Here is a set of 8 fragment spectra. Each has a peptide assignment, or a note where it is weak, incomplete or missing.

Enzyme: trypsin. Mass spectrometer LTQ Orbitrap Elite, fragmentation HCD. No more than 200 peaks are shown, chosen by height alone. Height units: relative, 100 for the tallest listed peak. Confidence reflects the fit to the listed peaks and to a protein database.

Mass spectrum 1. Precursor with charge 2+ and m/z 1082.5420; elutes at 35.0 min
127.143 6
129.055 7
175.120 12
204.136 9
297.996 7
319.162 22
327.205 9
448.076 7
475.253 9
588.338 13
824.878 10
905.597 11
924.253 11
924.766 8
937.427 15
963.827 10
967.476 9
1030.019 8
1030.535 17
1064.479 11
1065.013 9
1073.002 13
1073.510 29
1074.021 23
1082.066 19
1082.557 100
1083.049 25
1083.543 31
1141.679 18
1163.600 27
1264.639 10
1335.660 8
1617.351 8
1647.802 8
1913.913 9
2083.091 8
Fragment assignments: 204.136 = y2 | 319.162 = y3 | 475.253 = y5 | 588.338 = y6 | 1163.600 = y11 | 1264.639 = y12 | 327.205 = b3 | 1647.802 = y17-H2O | 967.476 = y20-H2O++
Putative IDs:
  VLNATGADSATPTTFELGVN(deam)GK (highly likely, 90%)

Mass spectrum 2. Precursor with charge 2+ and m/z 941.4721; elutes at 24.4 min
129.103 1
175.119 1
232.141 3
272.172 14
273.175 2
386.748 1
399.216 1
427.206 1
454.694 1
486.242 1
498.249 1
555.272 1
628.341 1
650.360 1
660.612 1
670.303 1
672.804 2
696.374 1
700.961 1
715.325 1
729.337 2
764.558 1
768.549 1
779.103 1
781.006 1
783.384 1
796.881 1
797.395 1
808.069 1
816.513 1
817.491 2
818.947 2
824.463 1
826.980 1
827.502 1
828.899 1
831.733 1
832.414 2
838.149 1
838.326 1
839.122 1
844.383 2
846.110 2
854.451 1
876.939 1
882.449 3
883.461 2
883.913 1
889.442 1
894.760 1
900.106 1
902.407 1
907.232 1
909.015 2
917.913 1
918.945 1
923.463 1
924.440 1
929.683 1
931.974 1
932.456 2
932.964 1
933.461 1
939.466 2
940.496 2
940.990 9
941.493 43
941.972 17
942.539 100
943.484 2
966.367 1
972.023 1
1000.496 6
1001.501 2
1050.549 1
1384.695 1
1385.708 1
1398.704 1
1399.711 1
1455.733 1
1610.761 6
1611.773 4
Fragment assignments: 175.119 = y1 | 272.172 = y2 | 832.414 = y7 | 1000.496 = y9 | 1384.695 = y13 | 1455.733 = y14 | 427.206 = b4 | 498.249 = b5 | 555.272 = b6 | 670.303 = b7 | 783.384 = b8 | 882.449 = b9 | 1050.549 = b11 | 1398.704 = b14 | 1610.761 = b16 | 796.881 = b16-H2O++ | 399.216 = a4 | 854.451 = a9 | 932.456 = p-H2O++ | 273.175 = y2 iso1 | 932.964 = p-H2O++ iso1 | 933.461 = p-H2O++ iso2 | 1001.501 = y9 iso1 | 1385.708 = y13 iso1 | 1399.711 = b14 iso1 | 1611.773 = b16 iso1
Putative IDs:
  FAAHAGDLVPAPGH(cam)PDPR (more likely than not, 70%)

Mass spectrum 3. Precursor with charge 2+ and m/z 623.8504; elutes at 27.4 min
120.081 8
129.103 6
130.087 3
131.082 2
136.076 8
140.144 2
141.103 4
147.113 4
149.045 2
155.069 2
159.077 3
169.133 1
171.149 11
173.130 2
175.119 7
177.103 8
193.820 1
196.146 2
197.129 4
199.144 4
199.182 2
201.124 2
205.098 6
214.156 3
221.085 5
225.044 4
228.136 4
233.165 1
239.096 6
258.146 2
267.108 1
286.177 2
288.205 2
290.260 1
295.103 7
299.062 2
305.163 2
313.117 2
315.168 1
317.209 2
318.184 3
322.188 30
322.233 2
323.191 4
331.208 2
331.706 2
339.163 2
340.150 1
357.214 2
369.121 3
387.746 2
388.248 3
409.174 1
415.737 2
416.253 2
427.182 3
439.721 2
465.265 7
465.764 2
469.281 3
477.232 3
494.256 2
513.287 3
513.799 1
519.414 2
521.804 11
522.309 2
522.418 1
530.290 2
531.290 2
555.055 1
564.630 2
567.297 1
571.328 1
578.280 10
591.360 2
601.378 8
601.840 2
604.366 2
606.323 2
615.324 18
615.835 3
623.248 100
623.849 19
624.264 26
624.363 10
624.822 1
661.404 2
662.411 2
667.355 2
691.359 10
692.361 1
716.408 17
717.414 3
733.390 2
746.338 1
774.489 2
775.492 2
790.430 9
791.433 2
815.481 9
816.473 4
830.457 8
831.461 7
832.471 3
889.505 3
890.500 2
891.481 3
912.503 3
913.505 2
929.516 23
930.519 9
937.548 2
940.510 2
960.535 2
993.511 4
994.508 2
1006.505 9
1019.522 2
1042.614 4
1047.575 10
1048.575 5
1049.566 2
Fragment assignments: 175.119 = y1 | 288.205 = y2 | 416.253 = y3 | 601.378 = y4 | 716.408 = y5 | 815.481 = y6 | 929.516 = y7 | 465.265 = y7++ | 1042.614 = y8 | 521.804 = y8++ | 205.098 = b2 | 318.184 = b3 | 531.290 = b5 | 912.503 = y7-NH3 | 513.287 = b5-H2O | 177.103 = a2 | 615.324 = p-NH3++ | 623.849 = p++ | 120.081 = Imm-F | 465.764 = y7++ iso1 | 522.309 = y8++ iso1 | 717.414 = y5 iso1 | 913.505 = y7-NH3 iso1 | 930.519 = y7 iso1
Putative IDs:
  GFINVDK(cam)QLR (more likely than not, 75%)

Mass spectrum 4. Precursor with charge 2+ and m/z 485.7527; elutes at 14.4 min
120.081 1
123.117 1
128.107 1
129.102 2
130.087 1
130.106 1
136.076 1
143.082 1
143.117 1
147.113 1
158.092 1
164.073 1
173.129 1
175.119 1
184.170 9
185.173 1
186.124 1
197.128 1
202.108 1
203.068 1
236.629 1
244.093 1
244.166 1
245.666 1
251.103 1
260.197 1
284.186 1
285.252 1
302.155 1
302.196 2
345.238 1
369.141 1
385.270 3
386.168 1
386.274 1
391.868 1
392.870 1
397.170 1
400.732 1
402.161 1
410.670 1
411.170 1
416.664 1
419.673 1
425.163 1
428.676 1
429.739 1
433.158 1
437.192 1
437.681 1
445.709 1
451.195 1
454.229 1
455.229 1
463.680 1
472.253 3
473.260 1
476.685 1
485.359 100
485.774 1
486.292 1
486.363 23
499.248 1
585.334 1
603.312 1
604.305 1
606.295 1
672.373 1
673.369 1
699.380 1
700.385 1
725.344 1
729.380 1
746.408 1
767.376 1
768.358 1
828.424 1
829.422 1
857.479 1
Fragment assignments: 175.119 = y1 | 472.253 = y4 | 236.629 = y4++ | 585.334 = y5 | 699.380 = y6 | 828.424 = y7 | 143.082 = b2 | 386.168 = b4 | 499.248 = b5 | 158.092 = y1-NH3 | 455.229 = y4-NH3 | 369.141 = b4-NH3 | 454.229 = Q(deam)NIP internal | 473.260 = y4 iso1 | 700.385 = y6 iso1 | 829.422 = y7 iso1
Putative IDs:
  AAQ(deam)NIPAER (almost certain, 99%)

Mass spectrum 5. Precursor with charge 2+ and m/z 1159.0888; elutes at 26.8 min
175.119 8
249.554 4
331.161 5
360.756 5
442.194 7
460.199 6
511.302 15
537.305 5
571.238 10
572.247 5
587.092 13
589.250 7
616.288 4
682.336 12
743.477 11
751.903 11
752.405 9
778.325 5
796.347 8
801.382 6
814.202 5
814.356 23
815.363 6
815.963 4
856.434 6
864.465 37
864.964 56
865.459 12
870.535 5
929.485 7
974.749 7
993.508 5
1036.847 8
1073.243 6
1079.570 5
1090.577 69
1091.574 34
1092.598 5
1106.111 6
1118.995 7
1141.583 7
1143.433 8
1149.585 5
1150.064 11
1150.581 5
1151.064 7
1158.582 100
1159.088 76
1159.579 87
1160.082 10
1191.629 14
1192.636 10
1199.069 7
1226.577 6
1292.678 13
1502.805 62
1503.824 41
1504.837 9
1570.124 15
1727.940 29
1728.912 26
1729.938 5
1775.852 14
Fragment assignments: 175.119 = y1 | 682.336 = y6 | 993.508 = y9 | 1090.577 = y10 | 1191.629 = y11 | 1292.678 = y12 | 1502.805 = y14 | 751.903 = y14++ | 1727.940 = y17 | 864.465 = y17++ | 331.161 = b4 | 460.199 = b5 | 589.250 = b6 | 814.356 = b9 | 1226.577 = b13 | 442.194 = b5-H2O | 571.238 = b6-H2O | 796.347 = b9-H2O | 1149.585 = p-H2O++ | 1150.064 = p-NH3++ | 1158.582 = p++ | 537.305 = PGAPLT internal | 752.405 = y14++ iso1 | 815.363 = b9 iso1 | 864.964 = y17++ iso1 | 865.459 = y17++ iso2 | 1091.574 = y10 iso1 | 1159.088 = p++ iso1 | 1192.636 = y11 iso1
Putative IDs:
  SAATEEPGAPLTTPPTLHGNQAR selected as M+1 (highly likely, 90%)

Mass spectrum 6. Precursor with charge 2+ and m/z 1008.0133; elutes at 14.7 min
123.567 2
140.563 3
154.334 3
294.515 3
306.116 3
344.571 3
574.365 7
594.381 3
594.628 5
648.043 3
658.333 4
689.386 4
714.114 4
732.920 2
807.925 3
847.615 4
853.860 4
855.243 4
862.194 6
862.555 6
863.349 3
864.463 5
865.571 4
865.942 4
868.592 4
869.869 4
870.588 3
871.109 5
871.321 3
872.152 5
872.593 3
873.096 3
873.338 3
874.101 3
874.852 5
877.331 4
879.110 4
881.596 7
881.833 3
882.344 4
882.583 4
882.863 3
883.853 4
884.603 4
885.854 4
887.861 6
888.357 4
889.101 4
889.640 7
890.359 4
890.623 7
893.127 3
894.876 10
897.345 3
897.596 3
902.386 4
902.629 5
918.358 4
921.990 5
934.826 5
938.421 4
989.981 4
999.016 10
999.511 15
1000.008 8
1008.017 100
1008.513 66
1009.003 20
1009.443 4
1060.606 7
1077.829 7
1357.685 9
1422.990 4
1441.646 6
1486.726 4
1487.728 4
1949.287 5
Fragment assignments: no assignments
Putative IDs: unknown

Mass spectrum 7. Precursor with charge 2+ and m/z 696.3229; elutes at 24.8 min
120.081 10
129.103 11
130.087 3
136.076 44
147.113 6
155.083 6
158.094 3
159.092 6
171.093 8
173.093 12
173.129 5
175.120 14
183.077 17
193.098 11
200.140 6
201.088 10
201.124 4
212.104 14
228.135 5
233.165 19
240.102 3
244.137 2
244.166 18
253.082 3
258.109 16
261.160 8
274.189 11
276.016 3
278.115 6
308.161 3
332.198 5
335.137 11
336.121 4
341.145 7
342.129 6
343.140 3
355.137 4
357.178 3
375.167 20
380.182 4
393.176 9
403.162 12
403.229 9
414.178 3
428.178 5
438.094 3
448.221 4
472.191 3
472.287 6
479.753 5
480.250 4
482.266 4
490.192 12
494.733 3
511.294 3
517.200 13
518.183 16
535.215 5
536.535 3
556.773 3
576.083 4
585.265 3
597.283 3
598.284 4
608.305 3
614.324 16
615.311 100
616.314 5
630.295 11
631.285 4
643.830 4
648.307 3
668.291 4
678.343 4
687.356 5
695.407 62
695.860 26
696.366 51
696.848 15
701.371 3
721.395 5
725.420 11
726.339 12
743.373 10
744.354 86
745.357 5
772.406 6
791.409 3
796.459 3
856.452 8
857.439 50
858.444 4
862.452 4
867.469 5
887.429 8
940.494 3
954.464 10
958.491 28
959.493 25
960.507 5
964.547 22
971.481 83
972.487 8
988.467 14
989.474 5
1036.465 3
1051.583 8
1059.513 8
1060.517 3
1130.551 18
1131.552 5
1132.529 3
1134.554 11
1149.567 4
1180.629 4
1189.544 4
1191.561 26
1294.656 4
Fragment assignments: 175.120 = y1 | 274.189 = y2 | 403.229 = y3 | 614.324 = y5 | 743.373 = y6 | 856.452 = y7 | 971.481 = y8 | 1134.554 = y9 | 1191.561 = y10 | 201.088 = b2 | 258.109 = b3 | 158.094 = y1-NH3 | 726.339 = y6-NH3 | 954.464 = y8-NH3 | 183.077 = b2-H2O | 240.102 = b3-H2O | 403.162 = b4-H2O | 518.183 = b5-H2O | 173.093 = a2 | 336.121 = GYD internal | 341.145 = EPN internal | 136.076 = Imm-Y | 972.487 = y8 iso1
Putative IDs:
  EAGYDIEPNQ(deam)VR (highly likely, 95%)

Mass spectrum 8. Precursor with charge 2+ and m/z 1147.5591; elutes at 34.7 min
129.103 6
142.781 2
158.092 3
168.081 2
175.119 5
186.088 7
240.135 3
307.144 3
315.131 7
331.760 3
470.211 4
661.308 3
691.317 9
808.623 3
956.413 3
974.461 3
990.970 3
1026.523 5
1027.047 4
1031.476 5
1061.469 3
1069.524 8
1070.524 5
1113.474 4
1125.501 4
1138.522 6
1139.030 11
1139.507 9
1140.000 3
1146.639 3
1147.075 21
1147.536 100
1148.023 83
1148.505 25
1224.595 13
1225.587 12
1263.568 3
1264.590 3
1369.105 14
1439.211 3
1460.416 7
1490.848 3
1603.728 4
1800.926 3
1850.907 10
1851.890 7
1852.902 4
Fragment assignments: 307.144 = y2 | 470.211 = y3 | 1224.595 = y11 | 1850.907 = y17 | 186.088 = b2 | 315.131 = b3 | 1069.524 = b10 | 129.103 = y1-H2O | 158.092 = a2 | 1070.524 = b10 iso1
Putative IDs:
  NAEKPTDAEIPTVSAADIYC(cam)K selected as M+1 (highly likely, 90%)